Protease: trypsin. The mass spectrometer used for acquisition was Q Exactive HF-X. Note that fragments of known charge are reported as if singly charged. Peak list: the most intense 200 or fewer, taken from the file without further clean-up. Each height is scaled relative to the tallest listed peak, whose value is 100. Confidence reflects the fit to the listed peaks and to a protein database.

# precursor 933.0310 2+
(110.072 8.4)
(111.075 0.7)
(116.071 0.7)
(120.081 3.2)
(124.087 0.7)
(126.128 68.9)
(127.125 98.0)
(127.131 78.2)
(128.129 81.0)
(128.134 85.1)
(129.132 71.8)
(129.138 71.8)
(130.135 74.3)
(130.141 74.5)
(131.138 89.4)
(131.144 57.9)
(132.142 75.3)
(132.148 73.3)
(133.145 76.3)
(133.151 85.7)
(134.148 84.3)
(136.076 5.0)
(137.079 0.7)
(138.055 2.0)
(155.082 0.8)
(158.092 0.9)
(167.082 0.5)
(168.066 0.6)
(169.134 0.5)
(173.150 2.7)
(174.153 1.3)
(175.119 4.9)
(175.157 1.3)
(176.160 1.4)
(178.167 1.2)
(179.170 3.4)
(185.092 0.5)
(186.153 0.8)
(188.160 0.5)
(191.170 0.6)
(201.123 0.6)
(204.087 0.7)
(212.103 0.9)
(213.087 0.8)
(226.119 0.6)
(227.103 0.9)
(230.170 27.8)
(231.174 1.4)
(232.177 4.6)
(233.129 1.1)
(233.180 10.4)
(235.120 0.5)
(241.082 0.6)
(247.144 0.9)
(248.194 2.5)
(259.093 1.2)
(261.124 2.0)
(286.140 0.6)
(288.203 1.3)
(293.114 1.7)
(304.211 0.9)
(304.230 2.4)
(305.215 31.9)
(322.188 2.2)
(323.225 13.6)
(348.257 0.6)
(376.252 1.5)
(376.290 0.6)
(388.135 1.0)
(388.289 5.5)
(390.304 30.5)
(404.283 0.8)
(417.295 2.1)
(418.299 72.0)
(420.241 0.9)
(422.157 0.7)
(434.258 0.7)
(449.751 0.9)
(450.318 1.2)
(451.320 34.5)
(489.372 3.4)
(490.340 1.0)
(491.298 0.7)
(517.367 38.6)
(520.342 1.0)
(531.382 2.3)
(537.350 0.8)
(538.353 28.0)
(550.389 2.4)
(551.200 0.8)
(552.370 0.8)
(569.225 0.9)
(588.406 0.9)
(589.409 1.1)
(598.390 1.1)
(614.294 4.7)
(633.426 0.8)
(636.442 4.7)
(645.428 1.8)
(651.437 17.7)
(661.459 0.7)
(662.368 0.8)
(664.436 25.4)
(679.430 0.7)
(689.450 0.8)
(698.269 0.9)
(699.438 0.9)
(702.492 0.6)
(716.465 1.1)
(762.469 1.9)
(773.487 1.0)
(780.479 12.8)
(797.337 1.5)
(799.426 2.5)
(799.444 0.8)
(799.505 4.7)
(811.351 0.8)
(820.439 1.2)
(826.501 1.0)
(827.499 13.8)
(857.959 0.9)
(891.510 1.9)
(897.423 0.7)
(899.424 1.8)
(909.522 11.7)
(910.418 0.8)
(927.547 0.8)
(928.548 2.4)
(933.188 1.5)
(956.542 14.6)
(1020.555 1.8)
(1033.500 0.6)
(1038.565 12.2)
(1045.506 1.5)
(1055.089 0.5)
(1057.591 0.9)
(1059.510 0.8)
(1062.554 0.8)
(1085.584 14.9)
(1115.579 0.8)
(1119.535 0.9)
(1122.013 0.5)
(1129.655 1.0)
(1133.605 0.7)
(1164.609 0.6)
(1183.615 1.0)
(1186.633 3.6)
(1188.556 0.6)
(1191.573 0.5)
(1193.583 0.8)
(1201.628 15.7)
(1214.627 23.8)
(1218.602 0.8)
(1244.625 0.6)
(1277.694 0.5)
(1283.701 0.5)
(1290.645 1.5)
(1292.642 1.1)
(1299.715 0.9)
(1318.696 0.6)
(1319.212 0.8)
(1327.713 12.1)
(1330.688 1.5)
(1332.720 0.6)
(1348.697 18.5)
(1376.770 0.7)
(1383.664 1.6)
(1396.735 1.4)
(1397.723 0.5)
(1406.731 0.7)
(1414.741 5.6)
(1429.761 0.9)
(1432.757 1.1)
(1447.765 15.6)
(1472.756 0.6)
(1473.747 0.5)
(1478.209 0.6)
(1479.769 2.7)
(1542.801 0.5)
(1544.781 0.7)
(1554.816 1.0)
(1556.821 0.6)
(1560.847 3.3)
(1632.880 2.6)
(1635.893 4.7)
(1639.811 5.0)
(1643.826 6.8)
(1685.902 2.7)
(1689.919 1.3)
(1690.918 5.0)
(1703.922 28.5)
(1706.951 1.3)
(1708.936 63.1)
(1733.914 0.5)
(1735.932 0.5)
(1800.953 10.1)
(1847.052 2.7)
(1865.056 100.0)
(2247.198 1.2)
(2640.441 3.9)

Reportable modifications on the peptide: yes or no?
Yes, the following: a TMTpro tag on the N-terminus and a TMTpro tag on K10.

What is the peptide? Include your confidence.
(+304.21)-IVFYEEELSK(+304.21) (prob. 0.99)

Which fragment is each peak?
120.081: imm(F), 126.128: tag reporter, 127.125: tag reporter, 127.131: tag reporter, 128.129: tag reporter, 128.134: tag reporter, 129.132: tag reporter, 129.138: tag reporter, 130.135: tag reporter, 130.141: tag reporter, 131.138: tag reporter, 131.144: tag reporter, 132.142: tag reporter, 132.148: tag reporter, 133.145: tag reporter, 133.151: tag reporter, 134.148: tag reporter, 136.076: imm(Y), 137.079: imm(Y)+i, 201.123: internal LS, 241.082: internal EE-18, 247.144: internal VF, 259.093: internal EE, 293.114: internal YE, 305.215: intact tag, 388.135: internal EEE, 390.304: a1, 418.299: b1, 422.157: internal YEE, 451.320: y1, 489.372: a2, 517.367: b2, 520.342: y2-18, 538.353: y2, 551.200: internal YEEE, 569.225: internal FYEE, 633.426: y3-18, 636.442: a3, 651.437: y3, 664.436: b3, 762.469: y4-18, 780.479: y4, 799.505: a4, 827.499: b4, 891.510: y5-18, 909.522: y5, 928.548: a5, 956.542: b5, 1020.555: y6-18, 1038.565: y6, 1057.591: a6, 1085.584: b6, 1183.615: y7-18, 1186.633: a7, 1201.628: y7, 1214.627: b7, 1299.715: a8, 1327.713: b8, 1330.688: y8-18, 1348.697: y8, 1396.735: b9-18, 1414.741: b9, 1429.761: y9-18, 1447.765: y9, 1865.056: precursor

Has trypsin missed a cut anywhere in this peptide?
No missed cleavages.

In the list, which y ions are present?
y1, y2, y3, y4, y5, y6, y7, y8 and y9.

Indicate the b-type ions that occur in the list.
b1, b2, b3, b4, b5, b6, b7, b8 and b9.

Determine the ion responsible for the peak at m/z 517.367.
The ion at m/z 517.367 is b2, corresponding to the first 2 residues (IV), charge 1+.